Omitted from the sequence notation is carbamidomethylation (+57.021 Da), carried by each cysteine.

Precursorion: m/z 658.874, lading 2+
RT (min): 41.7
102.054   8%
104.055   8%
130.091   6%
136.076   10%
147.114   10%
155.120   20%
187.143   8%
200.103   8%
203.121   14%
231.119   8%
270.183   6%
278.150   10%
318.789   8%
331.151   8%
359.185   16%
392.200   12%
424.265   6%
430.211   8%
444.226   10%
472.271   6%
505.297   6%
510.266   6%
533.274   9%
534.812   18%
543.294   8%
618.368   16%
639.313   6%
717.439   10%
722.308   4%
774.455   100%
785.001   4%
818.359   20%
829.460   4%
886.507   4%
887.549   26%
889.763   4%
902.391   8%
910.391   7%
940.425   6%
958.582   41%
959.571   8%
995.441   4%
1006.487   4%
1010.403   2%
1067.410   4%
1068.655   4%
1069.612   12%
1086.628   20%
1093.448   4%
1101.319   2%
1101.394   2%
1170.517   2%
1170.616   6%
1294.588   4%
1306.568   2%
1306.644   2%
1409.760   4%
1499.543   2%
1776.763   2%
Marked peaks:
147.11,y1 +K
278.15,y2 +M
392.20,y3 +N
618.37,y5 +LL
717.44,y6 +V
774.46,y7 +G
887.55,y8 +L
958.58,y9 +A
1086.63,y10 +Q
231.12,b2 +VM
430.21,b4 +QA
543.29,b5 +L
1170.62,b11
1069.61,y10-17
203.12,a2
200.10,int QA
270.18,int LGV
104.06,imm(M)
Call: VMQALGVLLNMK
Chance of being right: 99%
PTMs: none
Formula: C58H105N15O15S2
Calculated mass: 1315.7356 Da

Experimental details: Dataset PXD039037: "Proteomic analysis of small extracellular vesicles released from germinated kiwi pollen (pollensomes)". organism=Actinidia chinensis. EVs pelleted by ultracentrifugation (100000 g) from germination medium, lysed in RIPA, S-trap trypsin digestion, RP-HPLC (C18 microflow) on TripleTOF 6600+, data-dependent acquisition (Top 30). The sample: material: extracellular vesicles from pollen; treatment: germinated pollen; medium: germination medium (10% sucrose, boric acid, calcium nitrate). Proteins were subjected to digestion with trypsin. Recorded on TripleTOF 6600.